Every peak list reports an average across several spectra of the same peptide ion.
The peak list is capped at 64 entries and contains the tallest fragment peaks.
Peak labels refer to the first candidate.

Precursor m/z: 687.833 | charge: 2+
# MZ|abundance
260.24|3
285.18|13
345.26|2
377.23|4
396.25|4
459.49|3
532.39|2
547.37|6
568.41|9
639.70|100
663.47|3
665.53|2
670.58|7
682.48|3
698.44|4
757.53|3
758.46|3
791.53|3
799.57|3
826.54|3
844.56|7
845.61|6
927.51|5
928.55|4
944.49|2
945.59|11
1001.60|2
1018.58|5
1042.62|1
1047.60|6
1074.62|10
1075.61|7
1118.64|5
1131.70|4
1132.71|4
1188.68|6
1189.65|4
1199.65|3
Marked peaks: 568.41 -> y4, 844.56 -> y6 +YL, 945.59 -> y7 +T, 1074.62 -> y8 +E, 1188.68 -> y9 +N, 944.49 -> b7, 663.47 -> y5-H2O, 826.54 -> y6-H2O, 1075.61 -> y8 13C, 1189.65 -> y9 13C
Putative peptide: WNETYLHFHK, secure
PTMs: none
Matched intensity: 23%
Order not shown by the fragments: Y5-L6, F8-K10

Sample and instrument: The sample comes from Zea mays. Note that fragmentation was by HCD. MS2 resolution: low (0.5 m/z tolerance).